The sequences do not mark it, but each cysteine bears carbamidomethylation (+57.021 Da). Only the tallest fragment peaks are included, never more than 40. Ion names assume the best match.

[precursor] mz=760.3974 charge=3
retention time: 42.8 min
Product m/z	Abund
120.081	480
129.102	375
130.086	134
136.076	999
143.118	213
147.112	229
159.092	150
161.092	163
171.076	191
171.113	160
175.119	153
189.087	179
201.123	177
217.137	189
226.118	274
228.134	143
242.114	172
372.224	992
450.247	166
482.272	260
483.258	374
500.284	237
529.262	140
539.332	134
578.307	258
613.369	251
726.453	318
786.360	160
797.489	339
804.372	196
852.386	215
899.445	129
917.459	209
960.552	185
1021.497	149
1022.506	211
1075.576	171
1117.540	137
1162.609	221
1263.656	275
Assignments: [(147.112, "y1 +K"), (372.224, "y3 +PQ"), (500.284, "y4 +Q"), (613.369, "y5 +I"), (726.453, "y6 +L"), (797.489, "y7 +A"), (960.552, "y8 +Y"), (1075.576, "y9 +D"), (1162.609, "y10 +S"), (1263.656, "y11 +T"), (189.087, "b2 +TS"), (917.459, "b10"), (129.102, "y1-H2O"), (130.086, "y1-NH3"), (482.272, "y4-H2O"), (483.258, "y4-NH3"), (171.076, "b2-H2O"), (242.114, "b3-H2O"), (529.262, "b6-H2O"), (899.445, "b10-H2O"), (161.092, "a2"), (143.118, "int. VA-CO"), (171.113, "int. VA"), (201.123, "int. TV"), (226.118, "int. QP"), (136.076, "imm. Y")]
Proposed peptide: TSASTVAE[+14.0157]GVVTSDYALIQPQK [about even]
Measured neutral mass: 2278.170 Da

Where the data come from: Protease used: trypsin. Instrument and fragmentation method: Q Exactive HF, HCD.